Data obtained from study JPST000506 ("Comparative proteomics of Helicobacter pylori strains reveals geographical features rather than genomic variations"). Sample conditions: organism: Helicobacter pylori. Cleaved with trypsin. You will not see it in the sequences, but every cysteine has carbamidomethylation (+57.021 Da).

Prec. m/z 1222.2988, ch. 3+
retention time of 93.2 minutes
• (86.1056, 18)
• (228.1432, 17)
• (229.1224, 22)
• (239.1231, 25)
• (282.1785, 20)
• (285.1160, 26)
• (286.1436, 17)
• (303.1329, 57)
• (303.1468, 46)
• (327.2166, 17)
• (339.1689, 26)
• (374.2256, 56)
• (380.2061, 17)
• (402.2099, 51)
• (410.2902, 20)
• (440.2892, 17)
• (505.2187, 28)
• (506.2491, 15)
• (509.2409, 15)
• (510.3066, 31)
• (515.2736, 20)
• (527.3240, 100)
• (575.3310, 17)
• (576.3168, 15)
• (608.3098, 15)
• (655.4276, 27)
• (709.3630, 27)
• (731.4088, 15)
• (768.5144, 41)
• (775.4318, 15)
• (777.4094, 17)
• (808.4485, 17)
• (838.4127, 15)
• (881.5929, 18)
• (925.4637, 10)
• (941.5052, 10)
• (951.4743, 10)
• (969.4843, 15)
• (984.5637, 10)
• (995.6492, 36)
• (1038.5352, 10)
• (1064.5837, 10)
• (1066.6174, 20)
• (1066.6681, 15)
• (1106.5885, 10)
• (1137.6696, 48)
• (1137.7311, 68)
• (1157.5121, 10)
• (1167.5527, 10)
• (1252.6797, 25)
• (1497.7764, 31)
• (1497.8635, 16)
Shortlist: {"STNVILFIDEIHTIVGAGASEGGMDAANILKPALAR": 0.90}
Modified residues: none; Formula: C161H266N44O51S; From protein: Chaperone protein ClpB (clpB, A0A377IS57); Species: Helicobacter pylori; Precursor neutral mass: 3663.875 Da; Order not shown by the fragments: S1-N3, V4-I5, L6-F7, I8-D25, P32-R36
Fragment matches: y5 527.3240, y11 1137.7311, b3 303.1329, y7 768.5144, y9 995.6492, y5-17 510.3066, y6 655.4276, b3-18 285.1160, b5 515.2736, y8 881.5929, internal NVIL 440.2892, b7 775.4318, y10 1066.6681